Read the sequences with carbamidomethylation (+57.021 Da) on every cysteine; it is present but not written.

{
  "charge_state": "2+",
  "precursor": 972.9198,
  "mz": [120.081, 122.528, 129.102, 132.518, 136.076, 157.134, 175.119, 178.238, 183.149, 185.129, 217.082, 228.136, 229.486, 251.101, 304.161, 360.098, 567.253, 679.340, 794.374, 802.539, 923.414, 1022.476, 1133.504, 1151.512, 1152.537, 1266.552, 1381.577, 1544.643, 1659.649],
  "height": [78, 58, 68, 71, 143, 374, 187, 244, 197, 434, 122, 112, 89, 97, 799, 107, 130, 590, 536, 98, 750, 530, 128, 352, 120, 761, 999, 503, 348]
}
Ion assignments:
120.081: immonium F
136.076: immonium Y
157.134: a2
175.119: y1
185.129: b2
217.082: internal TD
304.161: y2
567.253: y9-H2O 2+
679.340: y5
794.374: y6
923.414: y7
1022.476: y8
1133.504: y9-H2O
1151.512: y9
1266.552: y10
1381.577: y11
1544.643: y12
1659.649: y13
Sequence: LATDYDDEVEDLFDER - 0.99
PTMs: none
Elemental formula: C83H121N19O35
Error: -1.1 ppm
Matched intensity: 86%
Cleavages seen: 12 of 15
Protein match: MIP18 family protein galla-2 (LOC113491638, A0A7E5V8A3)
Protein positions: 22-37
Protein's organism: Trichoplusia ni
Neutral mass: 1943.825 Da
Order taken from the database: L1-A2, L12-D14

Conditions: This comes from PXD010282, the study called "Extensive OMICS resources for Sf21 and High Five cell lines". Species in the dataset: Spodoptera frugiperda and Trichoplusia ni. Conditions of this sample: strain: High Five; material: cells; extract: tryptic peptides, high pH reversed-phase prefractionated; method: MaxQuant Andromeda peak list, HCD FTMS. Proteolysis was carried out with trypsin. Where isotope peaks gave a fragment's charge, it was converted to its singly charged m/z.